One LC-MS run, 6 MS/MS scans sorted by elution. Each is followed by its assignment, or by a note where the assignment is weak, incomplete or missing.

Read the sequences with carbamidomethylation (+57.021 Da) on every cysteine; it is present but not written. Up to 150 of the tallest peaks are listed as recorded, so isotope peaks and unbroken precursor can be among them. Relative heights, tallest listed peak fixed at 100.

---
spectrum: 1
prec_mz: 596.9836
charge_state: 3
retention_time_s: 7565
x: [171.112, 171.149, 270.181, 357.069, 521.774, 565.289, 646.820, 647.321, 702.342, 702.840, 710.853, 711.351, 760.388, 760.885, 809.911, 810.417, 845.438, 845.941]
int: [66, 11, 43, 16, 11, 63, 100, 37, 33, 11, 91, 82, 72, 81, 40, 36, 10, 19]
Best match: VAVVQYSGTGQQRPE[Methyl]R, less likely; or VAVVQYSGTGQQR[Methyl]PER, less likely
The peaks do not settle the modification site.
Matched peaks for the leading candidate: 171.112 -> b2, 270.181 -> b3, 521.774 -> y9++, 565.289 -> y10++, 646.820 -> y11++, 647.321 -> y11++ iso1, 702.342 -> y12-NH3++, 702.840 -> y12-NH3++ iso1, 710.853 -> y12++, 711.351 -> y12++ iso1, 760.388 -> y13++, 760.885 -> y13++ iso1, 809.911 -> y14++, 810.417 -> y14++ iso1, 845.438 -> y15++, 845.941 -> y15++ iso1

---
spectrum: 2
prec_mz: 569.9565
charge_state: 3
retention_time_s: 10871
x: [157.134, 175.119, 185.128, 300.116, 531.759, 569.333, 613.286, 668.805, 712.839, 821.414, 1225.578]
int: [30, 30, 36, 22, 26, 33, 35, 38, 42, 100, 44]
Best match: IAVAQYS[Formyl]DDVKVESR, less likely; or IAVAQYSDDVKVES[Formyl]R, less likely
The peaks do not settle the modification site.
Matched peaks for the leading candidate: 157.134 -> a2, 175.119 -> y1, 185.128 -> b2, 531.759 -> y9++, 613.286 -> y10++, 668.805 -> y11-NH3++, 712.839 -> y12++, 1225.578 -> y10

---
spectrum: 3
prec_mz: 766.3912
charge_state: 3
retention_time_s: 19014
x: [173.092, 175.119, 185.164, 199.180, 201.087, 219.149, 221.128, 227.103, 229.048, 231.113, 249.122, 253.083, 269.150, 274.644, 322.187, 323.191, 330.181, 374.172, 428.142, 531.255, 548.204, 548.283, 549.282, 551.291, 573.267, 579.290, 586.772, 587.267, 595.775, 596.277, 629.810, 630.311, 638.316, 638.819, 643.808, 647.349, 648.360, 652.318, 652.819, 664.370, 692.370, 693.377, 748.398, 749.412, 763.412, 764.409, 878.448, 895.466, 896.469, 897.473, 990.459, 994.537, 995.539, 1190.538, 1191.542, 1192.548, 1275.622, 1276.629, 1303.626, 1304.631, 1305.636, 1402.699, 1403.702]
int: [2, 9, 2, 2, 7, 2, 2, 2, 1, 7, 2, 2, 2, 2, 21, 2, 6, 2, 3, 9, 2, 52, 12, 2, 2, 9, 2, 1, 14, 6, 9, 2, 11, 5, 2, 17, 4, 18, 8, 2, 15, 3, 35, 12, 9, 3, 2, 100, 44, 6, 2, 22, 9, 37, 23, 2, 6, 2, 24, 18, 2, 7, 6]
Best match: AELQHIATD[Dehydrated]DNLVFTVPEFR, less likely; or AELQHIATDD[Dehydrated]NLVFTVPEFR, less likely; or AELQHIAT[Dehydrated]DDNLVFTVPEFR, less likely
The peaks do not settle the modification site.
Matched peaks for the leading candidate: 173.092 -> a2, 175.119 -> y1, 201.087 -> b2, 221.128 -> internal FT-CO, 227.103 -> internal PE, 231.113 -> internal FT-H2O, 249.122 -> internal FT, 274.644 -> y4++, 322.187 -> y2, 323.191 -> y2 iso1, 374.172 -> internal PEF, 428.142 -> internal TD[Dehydrated]DN, 531.255 -> y4-NH3, 548.283 -> y4, 549.282 -> y4 iso1, 551.291 -> a5, 579.290 -> b5, 586.772 -> b11-H2O++, 595.775 -> b11++, 596.277 -> b11++ iso1, 643.808 -> b12-NH3++, 647.349 -> y5, 652.318 -> b12++, 652.819 -> b12++ iso1, 692.370 -> b6, 693.377 -> b6 iso1, 748.398 -> y6, 763.412 -> b7, 764.409 -> b7 iso1, 878.448 -> y7-NH3, 895.466 -> y7, 896.469 -> y7 iso1, 897.473 -> y7 iso2, 994.537 -> y8, 995.539 -> y8 iso1, 1190.538 -> b11, 1191.542 -> b11 iso1, 1192.548 -> b11 iso2, 1303.626 -> b12, 1304.631 -> b12 iso1, 1305.636 -> b12 iso2, 1402.699 -> b13, 1403.702 -> b13 iso1

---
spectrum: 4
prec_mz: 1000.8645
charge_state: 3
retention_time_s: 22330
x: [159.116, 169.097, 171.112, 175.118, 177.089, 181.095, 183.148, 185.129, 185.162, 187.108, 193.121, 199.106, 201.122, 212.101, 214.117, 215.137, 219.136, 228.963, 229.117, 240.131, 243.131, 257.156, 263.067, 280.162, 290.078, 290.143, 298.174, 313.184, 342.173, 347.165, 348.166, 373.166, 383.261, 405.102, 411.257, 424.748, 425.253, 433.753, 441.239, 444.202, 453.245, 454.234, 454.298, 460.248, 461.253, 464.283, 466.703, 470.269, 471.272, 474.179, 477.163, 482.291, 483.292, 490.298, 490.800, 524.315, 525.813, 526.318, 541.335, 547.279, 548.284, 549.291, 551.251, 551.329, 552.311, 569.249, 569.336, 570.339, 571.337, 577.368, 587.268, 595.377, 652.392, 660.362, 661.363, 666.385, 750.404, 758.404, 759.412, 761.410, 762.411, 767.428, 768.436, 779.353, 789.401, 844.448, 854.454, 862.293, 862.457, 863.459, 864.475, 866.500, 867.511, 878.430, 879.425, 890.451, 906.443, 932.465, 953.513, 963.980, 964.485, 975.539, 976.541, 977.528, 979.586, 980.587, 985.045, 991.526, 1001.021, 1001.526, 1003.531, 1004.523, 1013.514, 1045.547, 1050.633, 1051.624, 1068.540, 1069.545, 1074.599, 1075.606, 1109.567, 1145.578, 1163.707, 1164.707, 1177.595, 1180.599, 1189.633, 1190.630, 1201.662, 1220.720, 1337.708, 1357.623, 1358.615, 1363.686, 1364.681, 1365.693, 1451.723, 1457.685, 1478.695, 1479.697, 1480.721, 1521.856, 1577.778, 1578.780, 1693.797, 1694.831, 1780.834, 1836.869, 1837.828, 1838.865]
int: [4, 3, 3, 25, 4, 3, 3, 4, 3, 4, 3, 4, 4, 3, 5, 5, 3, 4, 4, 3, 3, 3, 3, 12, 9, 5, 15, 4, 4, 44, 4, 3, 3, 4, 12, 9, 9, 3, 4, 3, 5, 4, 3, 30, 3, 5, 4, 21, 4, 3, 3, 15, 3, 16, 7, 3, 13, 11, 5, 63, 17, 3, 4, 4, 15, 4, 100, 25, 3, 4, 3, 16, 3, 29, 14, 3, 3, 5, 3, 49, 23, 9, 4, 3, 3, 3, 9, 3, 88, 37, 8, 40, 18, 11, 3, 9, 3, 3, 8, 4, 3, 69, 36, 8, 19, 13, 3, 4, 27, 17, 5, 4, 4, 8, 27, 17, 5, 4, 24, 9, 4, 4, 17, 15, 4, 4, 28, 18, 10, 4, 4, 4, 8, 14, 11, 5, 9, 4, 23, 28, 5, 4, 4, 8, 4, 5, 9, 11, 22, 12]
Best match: no confident match

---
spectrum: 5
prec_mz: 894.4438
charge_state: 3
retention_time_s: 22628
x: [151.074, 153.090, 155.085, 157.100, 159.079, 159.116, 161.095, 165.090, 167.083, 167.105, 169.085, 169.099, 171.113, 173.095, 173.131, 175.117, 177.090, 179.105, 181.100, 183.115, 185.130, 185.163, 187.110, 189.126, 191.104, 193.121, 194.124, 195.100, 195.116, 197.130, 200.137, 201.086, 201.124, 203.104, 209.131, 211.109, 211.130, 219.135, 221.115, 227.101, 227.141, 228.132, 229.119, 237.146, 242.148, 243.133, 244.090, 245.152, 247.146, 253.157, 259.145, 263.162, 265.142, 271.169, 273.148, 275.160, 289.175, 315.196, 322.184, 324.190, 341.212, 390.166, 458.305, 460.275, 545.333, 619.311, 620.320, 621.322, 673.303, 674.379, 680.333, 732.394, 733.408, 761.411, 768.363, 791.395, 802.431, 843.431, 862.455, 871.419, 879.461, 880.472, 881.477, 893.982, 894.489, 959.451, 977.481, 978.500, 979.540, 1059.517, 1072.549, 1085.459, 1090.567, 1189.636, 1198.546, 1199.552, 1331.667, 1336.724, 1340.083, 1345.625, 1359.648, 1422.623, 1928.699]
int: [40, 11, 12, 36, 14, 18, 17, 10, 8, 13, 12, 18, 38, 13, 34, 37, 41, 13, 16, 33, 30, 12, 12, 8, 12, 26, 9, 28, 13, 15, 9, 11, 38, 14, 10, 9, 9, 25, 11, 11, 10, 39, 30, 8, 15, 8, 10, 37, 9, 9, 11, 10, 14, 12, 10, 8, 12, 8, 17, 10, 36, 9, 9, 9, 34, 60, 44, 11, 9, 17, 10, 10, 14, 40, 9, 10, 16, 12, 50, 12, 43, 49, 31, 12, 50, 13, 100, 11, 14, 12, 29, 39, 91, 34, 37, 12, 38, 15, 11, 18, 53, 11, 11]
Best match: AVAFQD[Dehydrated]CPVDLFFVLDTSESVALR, about even; or AVAFQDCPVD[Dehydrated]LFFVLDTSESVALR, about even
The peaks do not settle the modification site.
Matched peaks for the leading candidate: 171.113 -> b2, 175.117 -> y1, 242.148 -> b3, 458.305 -> y4, 545.333 -> y5, 674.379 -> y6, 761.411 -> y7, 862.455 -> y8, 977.481 -> y9, 1072.549 -> y10-H2O, 1085.459 -> b10, 1090.567 -> y10, 1189.636 -> y11, 1198.546 -> b11, 1199.552 -> b11 iso1, 1336.724 -> y12, 1345.625 -> b12

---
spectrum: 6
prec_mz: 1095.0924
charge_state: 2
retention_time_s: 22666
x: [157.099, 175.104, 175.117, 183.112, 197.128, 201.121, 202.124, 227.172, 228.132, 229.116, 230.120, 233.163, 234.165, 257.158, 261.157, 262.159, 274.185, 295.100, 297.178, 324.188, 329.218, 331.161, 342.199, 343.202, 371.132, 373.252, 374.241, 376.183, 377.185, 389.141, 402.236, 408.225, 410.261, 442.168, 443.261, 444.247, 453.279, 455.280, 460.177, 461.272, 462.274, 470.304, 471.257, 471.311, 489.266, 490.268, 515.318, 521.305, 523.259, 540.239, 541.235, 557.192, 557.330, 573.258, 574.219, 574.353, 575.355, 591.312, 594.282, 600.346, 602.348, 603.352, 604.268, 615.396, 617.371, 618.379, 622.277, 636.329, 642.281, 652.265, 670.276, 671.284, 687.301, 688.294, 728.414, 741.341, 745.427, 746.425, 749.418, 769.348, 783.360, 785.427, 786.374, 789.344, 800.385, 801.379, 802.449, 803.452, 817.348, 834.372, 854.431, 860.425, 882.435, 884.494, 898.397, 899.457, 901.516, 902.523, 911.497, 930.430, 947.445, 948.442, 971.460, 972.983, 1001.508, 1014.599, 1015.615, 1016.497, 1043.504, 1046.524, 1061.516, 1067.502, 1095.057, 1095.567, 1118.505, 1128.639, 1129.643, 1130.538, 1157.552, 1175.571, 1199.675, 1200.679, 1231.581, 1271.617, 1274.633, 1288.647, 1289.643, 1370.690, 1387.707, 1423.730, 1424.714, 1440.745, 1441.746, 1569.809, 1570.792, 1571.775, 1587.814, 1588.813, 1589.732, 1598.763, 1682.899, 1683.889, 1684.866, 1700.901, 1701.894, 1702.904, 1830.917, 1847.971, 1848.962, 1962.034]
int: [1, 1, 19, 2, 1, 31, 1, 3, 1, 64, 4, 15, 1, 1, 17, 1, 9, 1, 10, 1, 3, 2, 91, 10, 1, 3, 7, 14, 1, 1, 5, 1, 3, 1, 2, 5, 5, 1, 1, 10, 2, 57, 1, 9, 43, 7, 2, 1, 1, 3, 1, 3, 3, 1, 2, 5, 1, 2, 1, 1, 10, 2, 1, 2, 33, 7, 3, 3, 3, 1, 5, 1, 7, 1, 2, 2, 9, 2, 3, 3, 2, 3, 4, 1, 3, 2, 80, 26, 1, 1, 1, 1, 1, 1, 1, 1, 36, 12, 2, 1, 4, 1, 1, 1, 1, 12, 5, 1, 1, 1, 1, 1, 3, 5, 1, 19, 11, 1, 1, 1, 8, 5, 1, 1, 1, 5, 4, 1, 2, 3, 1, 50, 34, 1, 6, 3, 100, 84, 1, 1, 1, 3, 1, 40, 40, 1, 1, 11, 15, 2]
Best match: DILFLFD[Dehydrated]GSANLVGQFPVVR, more likely than not; or DILFLFDGS[Dehydrated]ANLVGQFPVVR, less likely
The peaks do not settle the modification site.
Matched peaks for the leading candidate: 175.117 -> y1, 197.128 -> internal PV, 201.121 -> a2, 202.124 -> a2 iso1, 227.172 -> internal IL, 228.132 -> internal NL, 229.116 -> b2, 230.120 -> b2 iso1, 233.163 -> internal LF-CO, 234.165 -> internal LF-CO iso1, 257.158 -> y2-NH3, 261.157 -> internal LF, 262.159 -> internal LF iso1, 274.185 -> y2, 324.188 -> b3-H2O, 342.199 -> b3, 343.202 -> b3 iso1, 373.252 -> y3, 374.241 -> internal ILF, 389.141 -> internal FD[Dehydrated]GS, 408.225 -> internal FLF, 443.261 -> internal FPVV, 453.279 -> y4-NH3, 461.272 -> a4, 462.274 -> a4 iso1, 470.304 -> y4, 471.257 -> b4-H2O, 471.311 -> y4 iso1, 489.266 -> b4, 490.268 -> b4 iso1, 521.305 -> internal LFLF, 574.353 -> a5, 575.355 -> a5 iso1, 600.346 -> y11++, 602.348 -> b5, 603.352 -> b5 iso1, 617.371 -> y5, 618.379 -> y5 iso1, 745.427 -> y6, 746.425 -> y6 iso1, 749.418 -> b6, 785.427 -> y7-NH3, 802.449 -> y7, 803.452 -> y7 iso1, 884.494 -> y8-NH3, 901.516 -> y8, 902.523 -> y8 iso1, 1014.599 -> y9, 1043.504 -> b10-H2O, 1061.516 -> b10, 1128.639 -> y10, 1129.643 -> y10 iso1, 1157.552 -> b11-H2O, 1175.571 -> b11, 1199.675 -> y11, 1200.679 -> y11 iso1, 1271.617 -> b12-NH3, 1288.647 -> b12, 1289.643 -> b12 iso1, 1370.690 -> b13-NH3, 1387.707 -> b13, 1423.730 -> y14-NH3, 1440.745 -> y14, 1441.746 -> y14 iso1, 1569.809 -> y15-H2O, 1570.792 -> y15-NH3, 1587.814 -> y15, 1588.813 -> y15 iso1, 1682.899 -> y16-H2O, 1700.901 -> y16, 1701.894 -> y16 iso1, 1702.904 -> y16 iso2, 1847.971 -> y17, 1848.962 -> y17 iso1

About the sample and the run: The origin of the sample is Homo sapiens. Recorded for this sample: strain: adipose tissue-derived mesenchymal stem cells (passage 4); material: small extracellular vesicles from culture supernatant; treatment: interferon gamma pre-conditioning; medium: serum-free advanced DMEM with GlutaMAX; time: 48 h conditioning; extract: ultracentrifugation-enriched small extracellular vesicles, tryptic digest. The sample was digested using trypsin. MS/MS acquired on Q Exactive HF.